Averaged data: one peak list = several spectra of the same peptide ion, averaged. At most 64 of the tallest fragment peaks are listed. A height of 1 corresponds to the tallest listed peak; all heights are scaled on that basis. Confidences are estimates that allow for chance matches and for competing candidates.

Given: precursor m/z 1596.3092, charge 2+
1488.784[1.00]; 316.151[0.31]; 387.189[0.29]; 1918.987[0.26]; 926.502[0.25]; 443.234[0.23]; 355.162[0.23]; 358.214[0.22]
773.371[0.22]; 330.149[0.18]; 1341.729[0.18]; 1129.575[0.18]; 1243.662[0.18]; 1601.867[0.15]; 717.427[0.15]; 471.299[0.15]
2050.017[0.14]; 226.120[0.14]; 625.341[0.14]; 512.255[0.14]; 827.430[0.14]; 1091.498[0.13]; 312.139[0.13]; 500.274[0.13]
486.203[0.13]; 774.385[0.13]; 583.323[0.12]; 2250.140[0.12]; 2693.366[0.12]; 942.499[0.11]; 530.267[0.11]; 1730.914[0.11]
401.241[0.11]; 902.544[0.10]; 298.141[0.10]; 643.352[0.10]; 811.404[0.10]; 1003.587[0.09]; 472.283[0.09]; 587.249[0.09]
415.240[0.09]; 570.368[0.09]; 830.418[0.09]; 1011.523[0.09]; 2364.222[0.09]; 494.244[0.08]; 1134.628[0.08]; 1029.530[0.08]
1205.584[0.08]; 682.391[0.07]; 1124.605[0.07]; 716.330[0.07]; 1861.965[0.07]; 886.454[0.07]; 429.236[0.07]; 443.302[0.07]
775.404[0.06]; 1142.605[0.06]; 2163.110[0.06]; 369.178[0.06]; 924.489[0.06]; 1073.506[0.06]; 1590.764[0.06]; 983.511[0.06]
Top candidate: LSDIAPTMLSLMGMEIPQEMTGKPLFIVE 99%
Molecular formula: C142H235N31O43S4; Calculated monoisotopic mass: 3190.6038 Da; Organism: Escherichia coli; Residues the ladder does not order: L1-D3, P6-L9, P17-E19, G22-K23, P24-E29
Peak annotations: 226.120: int. PQ, 298.141: b3-H2O, 312.139: int. PTM-H2O, 316.151: b3, 330.149: int. PTM, 355.162: int. PQE, 358.214: int. PLF, 387.189: int. SDIA, 401.241: a4, 429.236: b4, 443.234: int. PTML, 471.299: int. PLFI, 472.283: a5, 486.203: int. PQEM, 500.274: b5, 530.267: int. PTMLS, 570.368: int. PLFIV, 587.249: int. PQEMT, 643.352: int. PTMLSL, 717.427: y6, 811.404: b8-H2O, 902.544: y8, 924.489: b9-H2O, 942.499: b9, 1003.587: y9, 1011.523: b10-H2O, 1029.530: b10, 1124.605: b11-H2O, 1134.628: y10, 1488.784: y13, 1590.764: b15, 1601.867: y14, 1730.914: y15, 1861.965: y16, 1918.987: y17, 2050.017: y18, 2163.110: y19, 2250.140: y20

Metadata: Species: Escherichia coli. Ions fragmented via HCD.